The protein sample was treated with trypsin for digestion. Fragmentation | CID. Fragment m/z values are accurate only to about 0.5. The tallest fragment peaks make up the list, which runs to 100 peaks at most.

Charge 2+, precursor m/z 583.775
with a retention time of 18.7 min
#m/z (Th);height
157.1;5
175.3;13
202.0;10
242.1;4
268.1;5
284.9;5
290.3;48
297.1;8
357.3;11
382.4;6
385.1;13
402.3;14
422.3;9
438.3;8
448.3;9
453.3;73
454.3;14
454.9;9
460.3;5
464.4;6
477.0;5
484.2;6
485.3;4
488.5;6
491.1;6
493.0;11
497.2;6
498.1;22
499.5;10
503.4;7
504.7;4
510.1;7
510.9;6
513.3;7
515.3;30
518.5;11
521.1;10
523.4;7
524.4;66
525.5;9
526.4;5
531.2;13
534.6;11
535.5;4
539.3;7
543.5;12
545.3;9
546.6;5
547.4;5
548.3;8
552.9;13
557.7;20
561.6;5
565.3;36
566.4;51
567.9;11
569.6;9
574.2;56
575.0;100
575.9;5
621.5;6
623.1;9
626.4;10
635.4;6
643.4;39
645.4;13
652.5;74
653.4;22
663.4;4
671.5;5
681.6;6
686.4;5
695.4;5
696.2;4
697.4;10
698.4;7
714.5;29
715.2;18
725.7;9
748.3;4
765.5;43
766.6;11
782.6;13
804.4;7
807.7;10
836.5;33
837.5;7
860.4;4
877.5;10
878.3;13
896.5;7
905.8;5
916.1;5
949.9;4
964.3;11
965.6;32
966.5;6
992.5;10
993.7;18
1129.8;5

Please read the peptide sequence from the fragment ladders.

The precursor at m/z 583.775, charge 2+, has a neutral mass of 1165.535 Da.

y series, C-terminal residue first, counted from water plus a proton (19.018):
y1 175.3: +156.3 = R
y2 290.3: +115.0 = D
y3 453.3: +163.0 = Y
y4 524.4: +71.1 = A
y5 652.5: +128.1 = K/Q
y6 765.5: +113.0 = L/I
y7 836.5: +71.0 = A
y8 965.6: +129.1 = E
The whole peptide (MH+) lies 200.9 above the last y ion, matching a gap that could be N + S

The b ions, taken from the N-terminus, build up from a proton (1.007):
b2 202.0: +201.0 = a gap that could be N + S
b4 402.3: +200.3 = a gap that could be A + E, or L/I + S, or T + V
b5 515.3: +113.0 = L/I
b6 643.4: +128.1 = K/Q
b7 714.5: +71.1 = A
b8 877.5: +163.0 = Y
b9 992.5: +115.0 = D
Interval from the last b ion to the full peptide (MH+ less H2O): 156.0 = R

These steps get as far as <gap 201.0>EAL(K/Q)AYDR, leaving the gaps open. I and L are not distinguished.

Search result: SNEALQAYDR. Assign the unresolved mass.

- SN: calculated 201.075, observed 201.0
The peptide's calculated mass is 1165.536 Da.

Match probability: 99%
Interpreted peaks: 175.3 [y1], 290.3 [y2], 453.3 [y3], 524.4 [y4], 652.5 [y5], 765.5 [y6], 836.5 [y7], 965.6 [y8], 202.0 [b2], 402.3 [b4], 515.3 [b5], 643.4 [b6], 714.5 [b7], 877.5 [b8], 992.5 [b9], 635.4 [y5-NH3], 385.1 [b4-NH3], 626.4 [b6-NH3], 697.4 [b7-NH3], 860.4 [b8-NH3], 575.0 [precursor-H2O++], 454.3 [y3 iso1], 525.5 [y4 iso1], 653.4 [y5 iso1], 766.6 [y6 iso1], 837.5 [y7 iso1], 966.5 [y8 iso1]